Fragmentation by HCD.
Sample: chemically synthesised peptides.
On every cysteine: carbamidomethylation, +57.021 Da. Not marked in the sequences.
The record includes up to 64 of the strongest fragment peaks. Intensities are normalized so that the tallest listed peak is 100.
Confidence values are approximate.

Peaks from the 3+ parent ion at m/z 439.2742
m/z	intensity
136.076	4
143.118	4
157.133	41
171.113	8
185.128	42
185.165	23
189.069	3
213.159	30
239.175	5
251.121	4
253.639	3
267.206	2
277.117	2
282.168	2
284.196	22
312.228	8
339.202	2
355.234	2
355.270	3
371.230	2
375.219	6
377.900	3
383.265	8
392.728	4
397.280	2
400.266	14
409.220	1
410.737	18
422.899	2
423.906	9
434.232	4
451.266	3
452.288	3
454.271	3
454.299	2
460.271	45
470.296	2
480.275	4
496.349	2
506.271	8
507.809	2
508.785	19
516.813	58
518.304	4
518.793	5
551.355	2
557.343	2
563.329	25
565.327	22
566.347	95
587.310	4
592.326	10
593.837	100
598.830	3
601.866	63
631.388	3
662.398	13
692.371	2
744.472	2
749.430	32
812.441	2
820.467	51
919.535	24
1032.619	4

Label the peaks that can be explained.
{"y3": 400.266, "y4": 563.329, "y4²⁺": 282.168, "y5": 662.398, "y6": 749.430, "y6²⁺": 375.219, "y7": 820.467, "y7²⁺": 410.737, "y8": 919.535, "y8²⁺": 460.271, "y9": 1032.619, "y9²⁺": 516.813, "y10²⁺": 566.347, "y10³⁺": 377.900, "y11²⁺": 601.866, "b2": 185.128, "b3": 284.196, "b4": 397.280, "b5": 496.349, "y8-H2O²⁺": 451.266, "y9-H2O²⁺": 507.809, "y10-H2O²⁺": 557.343, "a2": 157.133, "internal AV-CO": 143.118, "internal AV": 171.113, "internal VL-CO": 185.165, "internal VL": 213.159, "internal VLV": 312.228, "internal LVAS": 371.230, "internal AVLV": 383.265, "Y immonium": 136.076}

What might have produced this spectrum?
LAVLVASVYPRK
Assignment confidence: 0.99